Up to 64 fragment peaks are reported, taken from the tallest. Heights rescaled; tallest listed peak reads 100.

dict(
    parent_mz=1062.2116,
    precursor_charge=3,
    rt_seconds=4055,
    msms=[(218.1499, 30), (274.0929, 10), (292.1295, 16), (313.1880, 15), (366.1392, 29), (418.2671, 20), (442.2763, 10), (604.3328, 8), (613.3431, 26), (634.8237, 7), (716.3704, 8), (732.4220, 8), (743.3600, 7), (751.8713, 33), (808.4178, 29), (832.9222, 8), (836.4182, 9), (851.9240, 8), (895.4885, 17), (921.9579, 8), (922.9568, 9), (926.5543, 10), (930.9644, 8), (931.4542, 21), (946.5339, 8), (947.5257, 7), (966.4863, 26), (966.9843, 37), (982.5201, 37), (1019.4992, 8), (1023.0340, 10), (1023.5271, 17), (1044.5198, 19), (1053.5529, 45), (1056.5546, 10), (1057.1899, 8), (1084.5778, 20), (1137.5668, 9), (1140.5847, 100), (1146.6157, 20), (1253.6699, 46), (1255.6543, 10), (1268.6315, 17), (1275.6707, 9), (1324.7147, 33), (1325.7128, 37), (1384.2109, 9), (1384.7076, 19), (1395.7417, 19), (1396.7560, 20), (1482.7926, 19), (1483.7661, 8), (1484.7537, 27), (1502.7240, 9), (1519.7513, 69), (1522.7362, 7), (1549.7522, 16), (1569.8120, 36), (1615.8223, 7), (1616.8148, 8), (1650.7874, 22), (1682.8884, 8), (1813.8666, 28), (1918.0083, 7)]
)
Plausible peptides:
1. GAYQNNEIKHIYAISSAALSASYKADTVAK [almost certain, 99%]
Modifications: none; Formula: C141H222N38O46; Precursor error: -2.2 ppm; Intensity explained: 71%; Taxon: Homo sapiens; Observed mass: 3183.613 Da
Peak assignments:
y2+: 218.1499
b3+: 292.1295
y4+: 418.2671
y6+: 604.3328
b11++: 634.8237
y7+: 732.4220
b13-NH3++: 743.3600
b13++: 751.8713
b14++: 808.4178
b15++: 851.9240
y8+: 895.4885
b17-H2O++: 921.9579
b17++: 930.9644
b18++: 966.4863
b18++ isotope: 966.9843
y9+: 982.5201
b19++: 1023.0340
b19++ isotope: 1023.5271
y10+: 1053.5529
p-NH3+++: 1056.5546
y11+: 1140.5847
y12+: 1253.6699
b11+: 1268.6315
y13+: 1324.7147
y13+ isotope: 1325.7128
b26++: 1384.2109
b26++ isotope: 1384.7076
y14+: 1395.7417
y14+ isotope: 1396.7560
y15+: 1482.7926
b13-H2O+: 1484.7537
b13+: 1502.7240
b29++: 1519.7513
y16+: 1569.8120
b14+: 1615.8223
b14+ isotope: 1616.8148
y17+: 1682.8884

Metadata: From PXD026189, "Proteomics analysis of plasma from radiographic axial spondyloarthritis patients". This sample is of Homo sapiens origin. Sample conditions: material: depleted plasma; time: baseline; treatment: none (pre-treatment); clinical group: axial spondyloarthritis, responder. enzyme=trypsin. Source instrument: Q Exactive HF.